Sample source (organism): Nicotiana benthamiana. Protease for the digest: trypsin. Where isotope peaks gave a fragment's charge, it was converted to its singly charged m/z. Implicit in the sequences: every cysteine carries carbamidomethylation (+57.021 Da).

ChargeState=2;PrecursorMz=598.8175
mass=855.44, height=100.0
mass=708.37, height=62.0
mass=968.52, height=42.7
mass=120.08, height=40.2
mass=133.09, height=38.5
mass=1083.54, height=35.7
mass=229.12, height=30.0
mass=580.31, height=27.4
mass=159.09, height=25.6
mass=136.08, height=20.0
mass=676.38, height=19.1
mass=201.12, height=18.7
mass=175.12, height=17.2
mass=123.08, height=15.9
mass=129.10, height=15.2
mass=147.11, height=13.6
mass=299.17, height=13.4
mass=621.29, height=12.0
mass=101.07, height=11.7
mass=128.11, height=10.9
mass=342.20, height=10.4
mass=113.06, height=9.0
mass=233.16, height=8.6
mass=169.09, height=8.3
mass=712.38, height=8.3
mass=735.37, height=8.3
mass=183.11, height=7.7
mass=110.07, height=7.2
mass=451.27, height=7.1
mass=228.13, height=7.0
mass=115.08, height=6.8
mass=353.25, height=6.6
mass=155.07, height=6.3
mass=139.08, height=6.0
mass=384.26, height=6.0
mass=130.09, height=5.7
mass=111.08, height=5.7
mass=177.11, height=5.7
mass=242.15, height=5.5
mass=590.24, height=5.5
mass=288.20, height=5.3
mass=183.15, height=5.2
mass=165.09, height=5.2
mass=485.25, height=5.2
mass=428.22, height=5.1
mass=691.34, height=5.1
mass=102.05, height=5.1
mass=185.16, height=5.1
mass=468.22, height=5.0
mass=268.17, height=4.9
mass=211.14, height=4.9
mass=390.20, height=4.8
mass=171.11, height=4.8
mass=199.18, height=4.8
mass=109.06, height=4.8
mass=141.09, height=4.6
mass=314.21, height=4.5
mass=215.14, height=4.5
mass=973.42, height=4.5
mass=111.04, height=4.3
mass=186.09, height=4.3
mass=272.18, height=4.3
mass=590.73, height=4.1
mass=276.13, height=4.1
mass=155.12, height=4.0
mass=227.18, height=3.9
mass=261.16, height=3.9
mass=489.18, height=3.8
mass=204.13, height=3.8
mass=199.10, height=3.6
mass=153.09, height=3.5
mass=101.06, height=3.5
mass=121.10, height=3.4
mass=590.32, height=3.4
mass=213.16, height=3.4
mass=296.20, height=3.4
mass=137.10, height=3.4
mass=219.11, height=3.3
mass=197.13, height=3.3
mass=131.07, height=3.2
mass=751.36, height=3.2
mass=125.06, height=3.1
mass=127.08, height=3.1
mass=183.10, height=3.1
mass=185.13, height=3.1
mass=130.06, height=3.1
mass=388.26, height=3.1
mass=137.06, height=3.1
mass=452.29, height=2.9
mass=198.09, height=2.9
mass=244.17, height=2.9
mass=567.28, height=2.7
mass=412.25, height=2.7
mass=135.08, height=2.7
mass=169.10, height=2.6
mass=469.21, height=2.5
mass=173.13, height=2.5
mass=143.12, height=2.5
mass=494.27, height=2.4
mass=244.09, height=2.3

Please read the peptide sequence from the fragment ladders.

Precursor at m/z 598.8175 and 2+, hence neutral mass 1195.620 Da.

y ladder, read from the C-terminal end, beginning with water plus a proton (19.018):
y1 175.12: +156.10 = R
y2 288.20: +113.08 = L/I
y3 451.27: +163.07 = Y
y4 580.31: +129.04 = E
y5 708.37: +128.06 = Q
y6 855.44: +147.07 = F
y7 968.52: +113.08 = L/I
y8 1083.54: +115.02 = D
Last y ion to MH+: 113.09 = L/I

b ladder (N-terminus first), start = proton (1.007):
b2 229.12: +228.11 = perhaps D + L/I, or E + V, or M + P (order unknown)
b3 342.20: +113.08 = L/I

For the matched peptide, LDIFQEYIR, the calculated mass is 1195.624 Da. The masses do not tell L from I, so that choice is not read from the ladders.

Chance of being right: 99%
Annotated peaks: immonium Q = 101.07, immonium E = 102.05, immonium F = 120.08, immonium Y = 136.08, y1 = 175.12, a2 = 201.12, b2 = 229.12, int IF-CO = 233.16, int IF = 261.16, int FQ = 276.13, y2 = 288.20, a3 = 314.21, b3 = 342.20, y6++ = 428.22, y3 = 451.27, y4 = 580.31, y5-NH3 = 691.34, y5 = 708.37, y6 = 855.44, y7 = 968.52, y8 = 1083.54